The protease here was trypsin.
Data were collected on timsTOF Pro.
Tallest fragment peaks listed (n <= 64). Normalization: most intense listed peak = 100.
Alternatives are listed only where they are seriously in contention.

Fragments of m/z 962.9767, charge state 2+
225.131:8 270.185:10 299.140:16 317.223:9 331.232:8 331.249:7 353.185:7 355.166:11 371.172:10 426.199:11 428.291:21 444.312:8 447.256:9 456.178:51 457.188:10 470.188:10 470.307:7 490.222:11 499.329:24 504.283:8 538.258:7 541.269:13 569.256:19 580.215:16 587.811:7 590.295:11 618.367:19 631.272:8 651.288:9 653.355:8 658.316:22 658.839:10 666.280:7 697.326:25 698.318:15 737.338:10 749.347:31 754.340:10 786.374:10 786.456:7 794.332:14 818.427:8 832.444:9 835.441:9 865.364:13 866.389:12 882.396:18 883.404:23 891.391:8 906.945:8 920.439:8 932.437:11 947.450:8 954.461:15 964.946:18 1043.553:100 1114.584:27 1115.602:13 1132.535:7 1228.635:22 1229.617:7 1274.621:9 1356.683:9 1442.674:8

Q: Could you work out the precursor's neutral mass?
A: Applying (m/z − 1.00728) × 2 yields 1923.939 Da.

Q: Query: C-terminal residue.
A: K (lysine).

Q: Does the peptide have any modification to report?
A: Yes, the following: propionamide on C12.

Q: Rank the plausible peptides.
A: YYEIQNAPEQAC(+71.04)LLAK
Estimated confidence: secure, 99%
Close rivals: none found

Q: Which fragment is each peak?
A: 299.140 a2 | 331.232 y3 | 426.199 internal APEQ | 444.312 y4 | 456.178 b3 | 569.256 b4 | 618.367 y5 | 697.326 b5 | 794.332 b6-NH3 | 865.364 b7-NH3 | 882.396 b7 | 954.461 precursor-NH3++ | 1043.553 y9 | 1114.584 y10 | 1228.635 y11 | 1356.683 y12

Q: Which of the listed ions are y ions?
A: y3, y4, y5, y9, y10, y11 and y12.

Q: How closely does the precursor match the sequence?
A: Using the theoretical m/z of 962.9773, one obtains an error of -0.6 ppm.

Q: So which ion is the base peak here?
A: At m/z 1043.553: y9, corresponding to the last 9 residues (PEQACLLAK), charge 1+.

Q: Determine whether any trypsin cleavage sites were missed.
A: None.